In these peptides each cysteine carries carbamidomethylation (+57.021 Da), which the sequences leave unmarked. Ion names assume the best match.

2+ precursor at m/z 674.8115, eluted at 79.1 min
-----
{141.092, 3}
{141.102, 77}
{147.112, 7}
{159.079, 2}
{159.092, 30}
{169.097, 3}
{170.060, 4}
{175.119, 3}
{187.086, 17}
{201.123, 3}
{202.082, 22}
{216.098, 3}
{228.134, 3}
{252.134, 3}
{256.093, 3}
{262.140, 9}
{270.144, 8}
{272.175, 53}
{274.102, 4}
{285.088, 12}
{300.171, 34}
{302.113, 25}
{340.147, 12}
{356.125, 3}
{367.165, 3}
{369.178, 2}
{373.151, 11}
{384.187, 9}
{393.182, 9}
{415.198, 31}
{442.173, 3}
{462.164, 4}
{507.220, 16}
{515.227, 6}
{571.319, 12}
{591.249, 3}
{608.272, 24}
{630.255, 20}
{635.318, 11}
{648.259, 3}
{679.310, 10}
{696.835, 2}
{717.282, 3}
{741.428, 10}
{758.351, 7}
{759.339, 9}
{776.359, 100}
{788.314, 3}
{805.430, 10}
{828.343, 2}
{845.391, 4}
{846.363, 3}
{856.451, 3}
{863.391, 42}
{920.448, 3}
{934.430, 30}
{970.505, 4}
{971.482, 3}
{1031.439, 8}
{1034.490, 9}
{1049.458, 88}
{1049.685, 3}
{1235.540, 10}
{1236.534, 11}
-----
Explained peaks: 147.112 is y1+ +K, 262.140 is y2+ +D, 393.182 is y3+ +M, 507.220 is y4+ +N, 608.272 is y5+ +T, 679.310 is y6+ +A, 776.359 is y7+ +P, 863.391 is y8+ +S, 934.430 is y9+ +A, 1049.458 is y10+ +D, 1235.540 is y11+ +W, 300.171 is b2+ +IW, 415.198 is b3+ +D, 591.249 is y5-NH3+, 758.351 is y7-H2O+, 759.339 is y7-NH3+, 845.391 is y8-H2O+, 846.363 is y8-NH3+, 1031.439 is y10-H2O+, 272.175 is a2+, 141.102 is int(PA-CO), 169.097 is int(PA), 216.098 is int(TN), 252.134 is int(PAT-H2O), 256.093 is int(DAS-H2O), 270.144 is int(PAT), 274.102 is int(DAS), 302.113 is int(WD), 373.151 is int(WDA), 384.187 is int(PATN), 462.164 is int(TNMD), 515.227 is int(PATNM), 630.255 is int(PATNMD), 159.092 is imm(W), 1236.534 is y11+ 13C
Proposed peptides:
#1 IWDASPATNMDK, firm
Chemical formula: C58H89N15O20S; Theoretical neutral mass: 1347.6129 Da; Mass error: -3.3 ppm; Intensity explained: 81%; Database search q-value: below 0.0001; Protein: Citrate synthase (cit, Q6MK98)
Further peaks fit a co-eluting peptide: SNLNDGIELM(ox)AR/2 at m/z 674.83, with 175.119 is y1+, 202.082 is b2+, 635.318 is y5+, 805.430 is y7+, 920.448 is y8+, 1034.490 is y9+

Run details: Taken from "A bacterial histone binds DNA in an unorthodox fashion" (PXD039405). The sample: organism: Bdellovibrio bacteriovorus; material: cells; extract: whole cell extract; method: Q Exactive, HCD, 120 min gradient. The peptides result from digestion with trypsin. Peptides were fragmented with HCD.